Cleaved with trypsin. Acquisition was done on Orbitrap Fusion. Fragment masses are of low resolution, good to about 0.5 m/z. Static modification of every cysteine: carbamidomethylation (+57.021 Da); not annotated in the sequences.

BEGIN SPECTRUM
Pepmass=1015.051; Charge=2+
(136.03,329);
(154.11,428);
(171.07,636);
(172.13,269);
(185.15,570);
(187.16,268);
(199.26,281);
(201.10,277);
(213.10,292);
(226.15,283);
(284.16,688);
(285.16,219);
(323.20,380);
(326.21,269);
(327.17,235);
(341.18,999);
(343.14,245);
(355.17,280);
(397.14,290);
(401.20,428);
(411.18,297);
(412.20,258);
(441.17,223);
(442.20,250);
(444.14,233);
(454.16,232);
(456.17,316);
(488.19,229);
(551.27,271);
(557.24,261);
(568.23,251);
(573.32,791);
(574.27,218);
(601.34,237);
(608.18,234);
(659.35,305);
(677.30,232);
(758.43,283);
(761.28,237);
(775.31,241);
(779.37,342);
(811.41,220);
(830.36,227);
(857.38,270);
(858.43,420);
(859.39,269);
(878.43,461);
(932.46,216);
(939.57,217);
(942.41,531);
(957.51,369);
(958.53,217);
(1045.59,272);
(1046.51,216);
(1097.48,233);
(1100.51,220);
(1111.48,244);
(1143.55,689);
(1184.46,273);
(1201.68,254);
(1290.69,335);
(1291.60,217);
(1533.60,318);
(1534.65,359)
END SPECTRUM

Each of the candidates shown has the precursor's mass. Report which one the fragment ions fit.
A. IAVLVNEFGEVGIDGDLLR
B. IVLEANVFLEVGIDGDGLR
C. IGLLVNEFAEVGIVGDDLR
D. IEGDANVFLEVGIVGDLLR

Final answer: A, IAVLVNEFGEVGIDGDLLR.

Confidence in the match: 99%
Fragment assignments:
mz,ion
185.15,b2
284.16,b3
397.14,b4
401.20,y3
573.32,y5
574.27,y5 13C
758.43,y14-H2O++
858.43,y8
859.39,y8 13C
939.57,y9-H2O
957.51,y9
958.53,y9 13C
1143.55,y11
1290.69,y12
1291.60,y12 13C
1533.60,y14
1534.65,y14 13C